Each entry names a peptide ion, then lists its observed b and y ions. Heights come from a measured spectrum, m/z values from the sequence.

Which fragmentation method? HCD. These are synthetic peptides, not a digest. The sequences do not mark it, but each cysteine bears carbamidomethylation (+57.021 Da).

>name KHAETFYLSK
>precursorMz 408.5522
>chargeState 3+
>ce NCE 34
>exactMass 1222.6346
mz;height;Annotation
147.113;0.32;y1
233.624;0.02;b4++
234.145;1.00;y2
255.650;0.03;y4++
266.161;0.14;b2
284.148;0.04;b5++
337.198;0.06;b3
347.229;0.42;y3
466.241;0.07;b4
510.292;0.37;y4
567.289;0.11;b5
657.361;0.08;y5
714.357;0.08;b6
758.408;0.02;y6
877.420;0.02;b7

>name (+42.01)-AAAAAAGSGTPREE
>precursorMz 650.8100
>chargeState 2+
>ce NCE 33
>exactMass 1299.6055
mz;height;Annotation
185.092;0.33;b2
256.129;0.84;b3
327.166;1.00;b4
398.203;0.64;b5
433.204;0.02;y3
469.241;0.16;b6
526.262;0.07;b7
530.257;0.39;y4
613.294;0.02;b8
631.305;0.07;y5
670.315;0.03;b9
688.326;0.20;y6
775.358;0.17;y7
832.380;0.61;y8
903.417;0.40;y9
974.454;0.27;y10
1024.517;0.01;b12
1045.491;0.09;y11

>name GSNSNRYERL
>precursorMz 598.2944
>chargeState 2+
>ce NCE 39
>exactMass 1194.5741
mz;height;Annotation
132.102;0.10;y1
145.061;0.30;b2
288.203;0.60;y2
417.246;0.20;y3
532.747;1.00;b9++
580.309;0.70;y4
616.280;0.30;b6
779.343;0.10;b7
908.386;0.70;b8

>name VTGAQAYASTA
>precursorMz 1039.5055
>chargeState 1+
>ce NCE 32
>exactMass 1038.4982
mz;height;Annotation
201.123;0.33;b2
258.145;0.16;b3
278.135;0.16;y3
329.182;0.54;b4
457.241;0.60;b5
512.235;0.11;y5
528.278;1.00;b6
691.341;0.68;b7
762.378;0.41;b8

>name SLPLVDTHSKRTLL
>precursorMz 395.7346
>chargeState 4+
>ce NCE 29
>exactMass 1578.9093
mz;height;Annotation
132.102;0.11;y1
201.123;0.29;b2
245.186;0.02;y2
285.512;0.02;y7+++
298.176;0.03;b3
319.194;0.11;y8+++
359.235;0.06;y6++
390.559;0.02;y10+++
427.764;0.27;y7++
460.605;0.55;y12+++
478.288;0.59;y8++
502.335;0.07;y4
535.801;0.48;y9++
585.336;1.00;y10++
625.356;0.02;b6
630.430;0.13;y5
641.878;0.82;y11++
717.462;0.37;y6
854.521;0.07;y7
955.568;0.03;y8
1070.595;0.08;y9

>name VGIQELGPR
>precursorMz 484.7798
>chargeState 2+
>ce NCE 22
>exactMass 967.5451
mz;height;Annotation
157.097;0.10;b2
175.119;0.02;y1
270.181;0.22;b3
272.172;0.13;y2
329.193;0.60;y3
350.193;0.15;y6++
398.240;0.17;b4
406.735;0.60;y7++
435.246;0.12;y8++
442.277;0.35;y4
527.282;0.13;b5
571.320;0.59;y5
640.366;0.15;b6
697.388;0.04;b7
699.378;1.00;y6
812.462;0.14;y7
869.484;0.54;y8

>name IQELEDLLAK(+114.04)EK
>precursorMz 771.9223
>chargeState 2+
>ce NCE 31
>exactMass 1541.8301
mz;height;Annotation
147.113;0.06;y1
242.150;0.80;b2
276.155;0.09;y2
371.193;0.75;b3
484.277;0.11;b4
518.293;0.34;y3
589.330;0.60;y4
613.319;0.07;b5
651.351;0.02;y10++
702.414;0.42;y5
715.380;0.12;y11++
728.346;0.10;b6
815.499;0.28;y6
841.430;0.06;b7
930.525;0.48;y7
954.514;0.02;b8
1025.551;0.02;b9
1059.568;0.66;y8
1172.652;0.50;y9
1301.695;1.00;y10
1429.753;0.03;y11

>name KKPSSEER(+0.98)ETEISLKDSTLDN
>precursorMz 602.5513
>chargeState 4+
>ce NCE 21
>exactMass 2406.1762
mz;height;Annotation
129.102;0.01;b2++
133.061;0.39;y1
248.088;0.26;y2
472.572;0.01;b12+++
501.583;0.03;b13+++
536.767;0.03;b9++
587.291;0.04;b10++
649.329;0.03;b17+++
651.812;0.24;b11++
683.011;0.12;b18+++
708.354;0.14;b12++
720.706;0.17;b19+++
751.870;0.07;b13++
759.048;1.00;b20+++
792.373;0.03;y7
808.412;0.03;b14++
973.489;0.02;b17++
992.490;0.03;y9
1024.013;0.09;b18++

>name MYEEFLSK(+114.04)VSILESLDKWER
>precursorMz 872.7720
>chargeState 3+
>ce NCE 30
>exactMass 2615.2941
mz;height;Annotation
175.119;0.11;y1
295.111;0.46;b2
304.162;0.04;y2
424.154;0.29;b3
467.243;0.07;y7++
490.241;0.10;y3
553.196;0.19;b4
588.306;0.12;y9++
618.336;0.20;y4
644.848;0.05;y10++
688.364;0.20;y11++
700.265;0.10;b5
733.363;0.17;y5
737.899;0.23;y12++
813.349;0.07;b6
846.447;0.12;y6
858.968;0.27;y13++
902.484;1.00;y14++
933.479;0.29;y7
959.026;0.61;y15++
1032.560;0.72;y16++
1062.521;0.33;y8
1097.081;0.37;y17++
1161.602;0.66;y18++
1175.605;0.35;y9
1243.134;0.15;y19++
1288.690;0.07;y10
1375.722;0.27;y11
1474.790;0.12;y12

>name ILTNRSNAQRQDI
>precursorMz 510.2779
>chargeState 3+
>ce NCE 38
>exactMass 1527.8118
mz;height;Annotation
132.102;0.02;y1
227.175;0.05;b2
247.129;0.01;y2
531.289;0.02;y4
544.284;0.01;y9++
601.305;0.07;y10++
651.829;1.00;y11++
659.347;0.02;y5
699.366;0.11;b12++
708.371;0.44;y12++
730.384;0.03;y6
844.427;0.02;y7
931.459;0.04;y8